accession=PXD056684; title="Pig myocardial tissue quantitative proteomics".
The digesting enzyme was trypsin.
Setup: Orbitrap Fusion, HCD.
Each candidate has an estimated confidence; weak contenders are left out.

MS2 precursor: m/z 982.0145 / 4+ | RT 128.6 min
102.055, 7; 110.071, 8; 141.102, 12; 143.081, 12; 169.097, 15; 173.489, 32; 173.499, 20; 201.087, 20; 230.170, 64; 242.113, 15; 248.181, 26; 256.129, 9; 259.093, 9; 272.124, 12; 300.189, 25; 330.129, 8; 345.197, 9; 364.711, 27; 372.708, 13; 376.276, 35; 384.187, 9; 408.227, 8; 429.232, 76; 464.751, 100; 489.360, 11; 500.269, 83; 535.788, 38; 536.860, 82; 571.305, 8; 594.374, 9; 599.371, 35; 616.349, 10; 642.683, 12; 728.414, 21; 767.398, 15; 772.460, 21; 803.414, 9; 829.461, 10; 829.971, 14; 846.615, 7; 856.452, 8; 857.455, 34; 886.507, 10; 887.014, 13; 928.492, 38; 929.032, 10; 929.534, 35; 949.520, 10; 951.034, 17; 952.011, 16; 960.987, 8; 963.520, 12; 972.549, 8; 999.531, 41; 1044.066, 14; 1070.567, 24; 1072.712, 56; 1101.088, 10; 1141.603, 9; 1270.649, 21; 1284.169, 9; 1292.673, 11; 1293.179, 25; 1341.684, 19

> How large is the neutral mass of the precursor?
Multiplying (m/z − 1.00728) by 4 gives a neutral mass of 3924.029 Da.

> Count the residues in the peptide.
The peptide is 30 residues long.

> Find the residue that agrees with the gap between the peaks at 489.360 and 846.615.
Peak-to-peak difference 357.255; matches lysine (K) with a TMT 6/10/11-plex tag, residue mass 357.258.

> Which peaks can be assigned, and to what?
  376.276 y1 +K(tmt)
  489.360 y2 +L
  846.615 y3 +K(tmt)
  1072.712 y5 +PE
  536.860 y5²⁺
  594.374 y6²⁺ +D
  772.460 y9²⁺ +NLE
  829.971 y10²⁺ +D
  886.507 y11²⁺ +L
  951.034 y12²⁺ +E
  1044.066 y14²⁺ +GE
  1101.088 y15²⁺ +N
  1292.673 y19²⁺
  242.113 b2 +(ac)-AQ
  599.371 b3 +K(tmt)
  300.189 b3²⁺
  728.414 b4 +E
  364.711 b4²⁺
  857.455 b5 +E
  429.232 b5²⁺
  928.492 b6 +A
  464.751 b6²⁺
  999.531 b7 +A
  500.269 b7²⁺
  1070.567 b8 +A
  535.788 b8²⁺
  1141.603 b9 +A
  571.305 b9²⁺
  1270.649 b10 +E
  1341.684 b11 +A
  1284.169 y19-NH3²⁺
  829.461 a5
  141.102 AP-CO internal
  143.081 AA internal
  169.097 AP internal
  201.087 EA internal
  256.129 PAS internal
  259.093 EE internal
  272.124 EAA internal
  330.129 EEA internal
  384.187 PASQ internal
  616.349 K(tmt)EE internal
  102.055 immonium E
  230.170 cleaved tag
  887.014 y11²⁺+i
  1293.179 y19²⁺+i

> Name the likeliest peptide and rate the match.
(ac)-AQK(tmt)EEAAAAEAPASQNGEELDNLEDPEK(tmt)LK(tmt) - high

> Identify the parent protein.
mRNA(cytosine(6666)) deaminase (APOBEC2, A0A8D0XF77), residues 2 to 31 (other genes whose proteins hold it: 1).

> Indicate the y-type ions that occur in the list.
y1, y2, y3, y5, y6, y9, y10, y11, y12, y14, y15 and y19.

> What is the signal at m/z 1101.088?
At m/z 1101.088 the ion is y15²⁺, which denotes the last 15 residues (NGEELDNLEDPEKLK), charge 2+.

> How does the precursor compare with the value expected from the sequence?
Error in ppm: +2.0 (calculated m/z 982.0125).